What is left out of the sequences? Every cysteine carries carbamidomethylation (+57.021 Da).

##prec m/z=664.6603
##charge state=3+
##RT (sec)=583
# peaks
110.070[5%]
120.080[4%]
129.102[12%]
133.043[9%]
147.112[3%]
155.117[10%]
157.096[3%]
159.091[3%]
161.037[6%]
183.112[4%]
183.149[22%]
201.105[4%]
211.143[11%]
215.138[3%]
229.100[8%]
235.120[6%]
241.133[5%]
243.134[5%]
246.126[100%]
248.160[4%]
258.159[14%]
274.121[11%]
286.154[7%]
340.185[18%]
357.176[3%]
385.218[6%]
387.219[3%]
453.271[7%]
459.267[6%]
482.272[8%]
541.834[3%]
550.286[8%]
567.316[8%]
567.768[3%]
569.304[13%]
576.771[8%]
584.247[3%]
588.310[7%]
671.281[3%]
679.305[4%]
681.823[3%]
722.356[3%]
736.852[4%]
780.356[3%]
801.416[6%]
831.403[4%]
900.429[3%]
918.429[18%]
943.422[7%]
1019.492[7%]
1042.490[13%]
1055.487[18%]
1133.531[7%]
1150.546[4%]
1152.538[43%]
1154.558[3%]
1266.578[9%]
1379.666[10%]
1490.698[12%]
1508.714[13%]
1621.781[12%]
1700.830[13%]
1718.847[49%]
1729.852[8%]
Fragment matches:
110.07	Imm-H
120.08	Imm-F
129.10	y1-H2O
133.04	a1
147.11	y1
183.15	internal LP-CO
211.14	internal LP
215.14	internal IE-CO
235.12	internal PH
243.13	internal IE
246.13	a2
248.16	y2
274.12	b2
340.19	internal PIE
357.18	internal ELN
385.22	y3
453.27	internal LPIE
482.27	y4
567.32	internal PIELN
567.77	y10-H2O++
569.30	y5
576.77	y10++
584.25	internal PHSFD
681.82	y12-NH3++
831.40	y7
900.43	y8-H2O
918.43	y8
1055.49	y9
1152.54	y10
1266.58	y11
1379.67	y12
1490.70	y13-H2O
1508.71	y13
1621.78	y14
1700.83	y15-H2O
1718.85	y15
Best match: CLPIELNPHSFDSPHTK (confident)
Mods: only the fixed ones
Theoretical neutral mass: 1990.9571 Da
Mass error: +1.0 ppm
Bond coverage: 14 of 16
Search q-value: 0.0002

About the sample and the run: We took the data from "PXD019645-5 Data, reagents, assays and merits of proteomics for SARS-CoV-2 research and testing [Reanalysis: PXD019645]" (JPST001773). Enzyme used for proteolysis: trypsin. Data were collected on Orbitrap Fusion Lumos.